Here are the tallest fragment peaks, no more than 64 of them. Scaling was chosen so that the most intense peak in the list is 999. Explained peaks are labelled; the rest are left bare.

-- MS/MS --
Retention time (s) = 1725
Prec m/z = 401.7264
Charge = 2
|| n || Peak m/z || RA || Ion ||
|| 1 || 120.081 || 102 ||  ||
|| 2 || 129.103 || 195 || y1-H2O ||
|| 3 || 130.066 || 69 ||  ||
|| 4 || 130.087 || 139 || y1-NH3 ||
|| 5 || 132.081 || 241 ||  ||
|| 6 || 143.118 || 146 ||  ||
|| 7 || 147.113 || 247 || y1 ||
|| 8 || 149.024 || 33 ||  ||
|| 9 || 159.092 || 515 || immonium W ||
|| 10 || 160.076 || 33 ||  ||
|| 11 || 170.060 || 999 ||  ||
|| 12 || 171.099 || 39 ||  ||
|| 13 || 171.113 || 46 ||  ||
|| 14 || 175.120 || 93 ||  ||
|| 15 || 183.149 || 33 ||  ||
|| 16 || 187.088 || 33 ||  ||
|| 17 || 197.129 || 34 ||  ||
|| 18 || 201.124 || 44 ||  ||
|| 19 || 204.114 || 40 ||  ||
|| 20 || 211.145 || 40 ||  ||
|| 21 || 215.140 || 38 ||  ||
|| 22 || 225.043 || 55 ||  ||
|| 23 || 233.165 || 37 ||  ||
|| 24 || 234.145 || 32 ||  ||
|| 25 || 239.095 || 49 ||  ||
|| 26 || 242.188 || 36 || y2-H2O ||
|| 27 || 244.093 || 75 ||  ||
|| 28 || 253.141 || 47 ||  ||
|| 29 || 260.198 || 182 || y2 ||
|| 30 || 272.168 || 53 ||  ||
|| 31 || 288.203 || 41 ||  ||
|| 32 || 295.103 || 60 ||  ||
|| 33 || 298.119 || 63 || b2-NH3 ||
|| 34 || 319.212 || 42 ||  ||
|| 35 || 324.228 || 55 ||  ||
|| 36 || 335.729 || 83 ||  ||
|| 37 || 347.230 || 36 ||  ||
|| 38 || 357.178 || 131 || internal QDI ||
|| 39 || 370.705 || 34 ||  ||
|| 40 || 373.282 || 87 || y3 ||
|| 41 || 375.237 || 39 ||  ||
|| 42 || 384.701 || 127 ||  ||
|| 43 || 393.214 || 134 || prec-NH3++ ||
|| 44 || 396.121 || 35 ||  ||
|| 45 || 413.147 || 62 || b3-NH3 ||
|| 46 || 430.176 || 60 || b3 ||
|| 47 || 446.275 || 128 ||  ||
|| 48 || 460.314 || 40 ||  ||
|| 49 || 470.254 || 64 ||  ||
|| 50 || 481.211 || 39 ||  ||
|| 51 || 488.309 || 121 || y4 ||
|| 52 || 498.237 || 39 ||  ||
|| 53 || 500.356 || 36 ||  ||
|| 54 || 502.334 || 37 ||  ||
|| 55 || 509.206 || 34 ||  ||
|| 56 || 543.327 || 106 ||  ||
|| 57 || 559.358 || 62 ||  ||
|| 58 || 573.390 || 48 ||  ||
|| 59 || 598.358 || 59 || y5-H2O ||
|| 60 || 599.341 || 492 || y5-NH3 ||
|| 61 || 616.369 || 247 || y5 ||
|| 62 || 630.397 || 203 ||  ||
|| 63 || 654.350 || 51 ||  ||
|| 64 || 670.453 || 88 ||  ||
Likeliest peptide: WQDIIK (0.70); or WQDILK (0.25)
Measured neutral mass: 801.438 Da

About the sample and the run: The sample was prepared from Homo sapiens. Protease for the digest: trypsin. Fragmentation mode: HCD.